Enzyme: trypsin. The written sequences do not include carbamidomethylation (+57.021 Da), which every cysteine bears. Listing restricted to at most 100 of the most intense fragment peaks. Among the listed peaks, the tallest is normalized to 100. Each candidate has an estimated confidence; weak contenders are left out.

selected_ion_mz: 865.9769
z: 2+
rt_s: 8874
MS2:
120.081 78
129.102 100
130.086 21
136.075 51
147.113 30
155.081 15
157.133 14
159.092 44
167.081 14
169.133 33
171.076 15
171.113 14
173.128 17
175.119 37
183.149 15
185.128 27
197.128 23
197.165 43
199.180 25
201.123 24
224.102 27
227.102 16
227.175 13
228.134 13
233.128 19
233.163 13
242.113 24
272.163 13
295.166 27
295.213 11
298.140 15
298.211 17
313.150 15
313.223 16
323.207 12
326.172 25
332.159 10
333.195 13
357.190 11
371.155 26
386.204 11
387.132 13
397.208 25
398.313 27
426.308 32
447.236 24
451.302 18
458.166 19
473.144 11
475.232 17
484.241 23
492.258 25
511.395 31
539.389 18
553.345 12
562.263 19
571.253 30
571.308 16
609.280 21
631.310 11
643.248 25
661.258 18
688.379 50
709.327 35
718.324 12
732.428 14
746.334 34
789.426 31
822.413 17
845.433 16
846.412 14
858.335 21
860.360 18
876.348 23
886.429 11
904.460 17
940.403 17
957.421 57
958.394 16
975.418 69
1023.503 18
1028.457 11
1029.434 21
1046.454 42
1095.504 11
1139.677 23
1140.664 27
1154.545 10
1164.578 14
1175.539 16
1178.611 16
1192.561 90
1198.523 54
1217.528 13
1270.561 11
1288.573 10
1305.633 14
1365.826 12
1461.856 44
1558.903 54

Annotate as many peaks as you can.
y1-H2O: 129.102
y10: 1192.561
Imm-F: 120.081
Imm-W: 159.092
y5: 709.327
b4: 426.308
a5: 511.395
y1: 147.113
internal PGS-H2O: 224.102
a4: 398.313
internal PGSE: 371.155
internal PGS: 242.113
y3: 447.236
internal PGSEI: 484.241
y1-NH3: 130.086
y4: 562.263
b5: 539.389
y6: 822.413
internal LAI: 298.211
b3: 313.223
y10-NH3: 1175.539
y11: 1305.633
y2: 333.195
internal PGSEIF: 631.310
b3-H2O: 295.213
y9: 1095.504

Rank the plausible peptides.
KLAILPGSEIFDNWK
Match confidence: very strong
Runners-up: none in contention